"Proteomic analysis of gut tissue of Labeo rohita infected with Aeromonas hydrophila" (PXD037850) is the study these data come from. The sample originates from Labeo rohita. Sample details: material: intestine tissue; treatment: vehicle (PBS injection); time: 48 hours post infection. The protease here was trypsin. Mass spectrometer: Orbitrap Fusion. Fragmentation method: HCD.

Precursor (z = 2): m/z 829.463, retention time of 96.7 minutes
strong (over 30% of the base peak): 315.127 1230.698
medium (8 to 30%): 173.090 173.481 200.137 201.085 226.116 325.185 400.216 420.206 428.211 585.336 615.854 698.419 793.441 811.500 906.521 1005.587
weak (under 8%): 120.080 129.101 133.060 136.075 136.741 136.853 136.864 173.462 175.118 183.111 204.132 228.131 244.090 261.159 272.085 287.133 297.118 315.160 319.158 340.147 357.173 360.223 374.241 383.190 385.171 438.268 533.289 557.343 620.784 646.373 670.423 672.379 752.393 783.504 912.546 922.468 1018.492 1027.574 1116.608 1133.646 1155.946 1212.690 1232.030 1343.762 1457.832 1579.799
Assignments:
y2: 204.132
y3: 319.158
y4: 420.206
y5: 533.289
y6: 646.373
y7: 793.441
y8: 906.521
y9: 1005.587
y10: 1133.646
y11: 1230.698
y11++: 615.854
y13: 1457.832
b2: 201.085
b3: 315.127
b4: 428.211
b7: 752.393
y1-H2O: 129.101
y11-H2O: 1212.690
b3-H2O: 297.118
a2: 173.090
a3: 287.133
a4: 400.216
int(NI-CO): 200.137
int(PQ): 226.116
int(NI): 228.131
int(EN): 244.090
int(LF): 261.159
int(NIP): 325.185
int(ENI): 357.173
int(VLF): 360.223
int(LFL): 374.241
int(IPQV): 438.268
int(PQVLF): 585.336
int(PQVLFL): 698.419
imm. F: 120.080
Peptide: AENIPQVLFLITDGK
Est. probability: 99%
Formula: C76H124N18O23
Theoretical neutral mass: 1656.9087 Da
Explained intensity: 83%
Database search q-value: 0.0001
From protein: Collagen alpha-6(VI) chain-like protein (ROHU_035255, A0A498LQS3)
Residues: 1265-1279
Taxon: Labeo rohita
Order taken from the database: A1-E2, G14-K15